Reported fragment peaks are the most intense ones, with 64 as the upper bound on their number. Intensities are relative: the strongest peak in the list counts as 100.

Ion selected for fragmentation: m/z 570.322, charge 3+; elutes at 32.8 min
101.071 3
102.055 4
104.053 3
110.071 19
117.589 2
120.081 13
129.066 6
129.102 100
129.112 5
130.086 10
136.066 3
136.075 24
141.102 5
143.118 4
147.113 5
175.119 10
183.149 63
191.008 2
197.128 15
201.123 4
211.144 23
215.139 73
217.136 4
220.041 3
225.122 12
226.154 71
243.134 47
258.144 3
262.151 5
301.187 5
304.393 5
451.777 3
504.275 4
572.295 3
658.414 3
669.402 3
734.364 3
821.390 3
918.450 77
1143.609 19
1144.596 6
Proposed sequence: EIIPIPKPSTEIESR
Confidence: toss-up, 50%
Close rivals: EIIPIPKPSTELESR (toss-up, 50%)
The I/L forms fit the peaks equally well.
What each peak is, assuming the first:
101.071 3 unknown
102.055 4 a1
104.053 3 unknown
110.071 19 unknown
117.589 2 unknown
120.081 13 unknown
129.066 6 unknown
129.102 100 unknown
129.112 5 R immonium
130.086 10 unknown
136.066 3 unknown
136.075 24 unknown
141.102 5 unknown
143.118 4 unknown
147.113 5 unknown
175.119 10 y1
183.149 63 unknown
191.008 2 unknown
197.128 15 unknown
201.123 4 unknown
211.144 23 unknown
215.139 73 a2
217.136 4 unknown
220.041 3 unknown
225.122 12 b2-H2O
226.154 71 unknown
243.134 47 b2
258.144 3 unknown
262.151 5 y2
301.187 5 unknown
304.393 5 unknown
451.777 3 unknown
504.275 4 y4
572.295 3 y10 2+
658.414 3 unknown
669.402 3 unknown
734.364 3 y6
821.390 3 y7
918.450 77 y8
1143.609 19 y10
1144.596 6 unknown

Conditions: Source organism: Prorocentrum donghaiense. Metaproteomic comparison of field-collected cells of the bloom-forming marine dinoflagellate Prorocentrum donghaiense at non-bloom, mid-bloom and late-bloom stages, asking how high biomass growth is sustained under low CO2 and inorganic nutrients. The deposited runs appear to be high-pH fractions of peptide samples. Trypsin digestion, Strata-X C18 desalting, high-pH reversed-phase fractionation into 10 fractions, each analysed twice by nano-LC-MS/MS on a Q Exactive HF, data-dependent top-30 acquisition, label-free. Sample details: material: cells (field phytoplankton); setting: coastal sea, dinoflagellate bloom area; extract: tryptic peptides, high-pH reversed-phase fraction. The proteins had been digested by trypsin. The measurements used Q Exactive HF as the mass spectrometer and HCD for fragmentation.